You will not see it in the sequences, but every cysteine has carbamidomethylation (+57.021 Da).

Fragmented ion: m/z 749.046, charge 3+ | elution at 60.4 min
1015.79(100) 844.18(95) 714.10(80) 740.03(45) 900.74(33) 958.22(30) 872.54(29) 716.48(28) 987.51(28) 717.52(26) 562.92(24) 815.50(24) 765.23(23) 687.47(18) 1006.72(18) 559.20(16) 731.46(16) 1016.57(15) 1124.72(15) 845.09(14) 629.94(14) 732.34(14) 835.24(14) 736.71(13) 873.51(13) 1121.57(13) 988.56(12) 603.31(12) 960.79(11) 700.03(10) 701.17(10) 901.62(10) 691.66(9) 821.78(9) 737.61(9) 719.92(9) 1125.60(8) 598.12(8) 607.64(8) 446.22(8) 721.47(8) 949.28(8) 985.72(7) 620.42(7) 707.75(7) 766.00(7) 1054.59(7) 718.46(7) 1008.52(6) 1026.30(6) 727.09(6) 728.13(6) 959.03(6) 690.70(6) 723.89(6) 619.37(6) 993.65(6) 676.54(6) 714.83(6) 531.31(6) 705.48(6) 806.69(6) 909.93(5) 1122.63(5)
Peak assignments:
y(5)+	603.31
y(6)+	716.48
y(8)+	872.54
y(9)+	987.51
y(10)+	1124.72
y(10)++	562.92
y(11)++	619.37
y(13)++	736.71
y(16)++	844.18
y(17)++	900.74
y(18)++	958.22
y(19)++	1015.79
b(4)+	446.22
b(5)+	559.20
b(10)+	1008.52
b(11)+	1121.57
b(12)++	629.94
b(13)++	687.47
b(19)++	985.72
a(5)+	531.31
y(14)++ or b(15)++	765.23
y(7)+ or y(15)++	815.50
y(8)+ isotope	873.51
y(9)+ isotope	988.56
b(11)+ isotope	1122.63
y(10)+ isotope	1125.60
Rank 1: SKDDIGTGAYIHDGVIQQATR
Estimated probability: 0.99
Formula: C95H153N29O34 | Cleavages seen: 12 of 20 | Neutral mass: 2244.116 Da | Cleavage: one end was not made by the enzyme | Stretches of unproven order: S1-K2, G6-G8, A9-Y10, G14-V15, Q17-A19, T20-R21

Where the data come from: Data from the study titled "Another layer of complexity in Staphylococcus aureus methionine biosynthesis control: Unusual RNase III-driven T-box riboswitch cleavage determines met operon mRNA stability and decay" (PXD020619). Organism of origin: Staphylococcus aureus subsp. aureus str. Newman. Recorded for this sample: strain: Newman; material: cells; medium: chemically defined medium without methionine; treatment: methionine addition after methionine deprivation; dose: 10 mM methionine; time: 240 min after methionine addition; method: Orbitrap Elite, label-free. Digested with trypsin. Fragmentation was done with CID. MS2 resolution: low (0.5 m/z tolerance).